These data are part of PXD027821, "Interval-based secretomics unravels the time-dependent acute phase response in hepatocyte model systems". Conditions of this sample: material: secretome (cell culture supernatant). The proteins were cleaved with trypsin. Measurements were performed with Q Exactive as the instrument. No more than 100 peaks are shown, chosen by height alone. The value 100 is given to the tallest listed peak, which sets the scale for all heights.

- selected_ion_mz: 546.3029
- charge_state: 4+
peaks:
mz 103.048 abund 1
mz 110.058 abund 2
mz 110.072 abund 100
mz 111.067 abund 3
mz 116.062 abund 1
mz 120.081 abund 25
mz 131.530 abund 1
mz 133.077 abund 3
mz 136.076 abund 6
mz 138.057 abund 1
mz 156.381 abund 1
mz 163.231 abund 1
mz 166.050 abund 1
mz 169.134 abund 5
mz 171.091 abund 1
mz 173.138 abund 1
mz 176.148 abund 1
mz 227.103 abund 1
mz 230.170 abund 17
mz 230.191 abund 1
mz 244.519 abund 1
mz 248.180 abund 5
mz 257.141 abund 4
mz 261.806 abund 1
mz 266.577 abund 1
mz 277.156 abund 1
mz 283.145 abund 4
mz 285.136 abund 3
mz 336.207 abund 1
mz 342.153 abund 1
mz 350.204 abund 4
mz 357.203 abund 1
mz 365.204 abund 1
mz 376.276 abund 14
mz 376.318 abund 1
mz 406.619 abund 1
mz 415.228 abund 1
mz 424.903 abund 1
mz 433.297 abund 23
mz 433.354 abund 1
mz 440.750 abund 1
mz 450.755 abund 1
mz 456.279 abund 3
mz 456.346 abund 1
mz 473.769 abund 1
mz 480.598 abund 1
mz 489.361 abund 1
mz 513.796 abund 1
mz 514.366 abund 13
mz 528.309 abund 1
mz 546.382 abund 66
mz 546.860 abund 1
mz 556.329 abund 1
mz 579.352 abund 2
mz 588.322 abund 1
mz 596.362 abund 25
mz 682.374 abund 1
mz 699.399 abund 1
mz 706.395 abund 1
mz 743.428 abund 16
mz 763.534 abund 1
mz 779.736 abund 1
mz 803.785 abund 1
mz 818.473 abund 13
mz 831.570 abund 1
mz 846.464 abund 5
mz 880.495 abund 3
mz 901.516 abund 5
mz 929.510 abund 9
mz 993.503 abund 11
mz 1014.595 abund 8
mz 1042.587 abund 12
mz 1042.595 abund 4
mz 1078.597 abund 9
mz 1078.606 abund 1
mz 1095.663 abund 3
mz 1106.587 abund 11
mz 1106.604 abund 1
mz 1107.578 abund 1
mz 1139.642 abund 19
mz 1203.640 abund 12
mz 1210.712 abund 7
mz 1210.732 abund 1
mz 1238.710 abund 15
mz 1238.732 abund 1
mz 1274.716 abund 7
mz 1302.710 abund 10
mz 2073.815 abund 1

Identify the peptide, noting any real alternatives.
{"[TMT6plex]-SRPEFM[Oxidation]LPVHFYGK[TMT6plex]": "99%"}

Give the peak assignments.
mz,ion
110.072,imm H
120.081,imm F
596.362,y3
433.297,y2
1139.642,b8-CH4SO
230.170,intact tag
743.428,y4
1238.710,b9-CH4SO
376.276,y1
818.473,a5
1042.587,b7-CH4SO
1203.640,b8
1106.587,b7
993.503,b6
1302.710,b9
1078.597,a7
929.510,b6-CH4SO
1274.716,a9
136.076,imm Y
846.464,b5
257.141,HF-CO internal
350.204,b4^2+
285.136,HF internal
456.279,b2-NH3
880.495,y5
682.374,b4-NH3
440.750,y5^2+
415.228,b5-NH3^2+
699.399,b4
227.103,PE internal
480.598,b10^3+

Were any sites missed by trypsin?
No, none.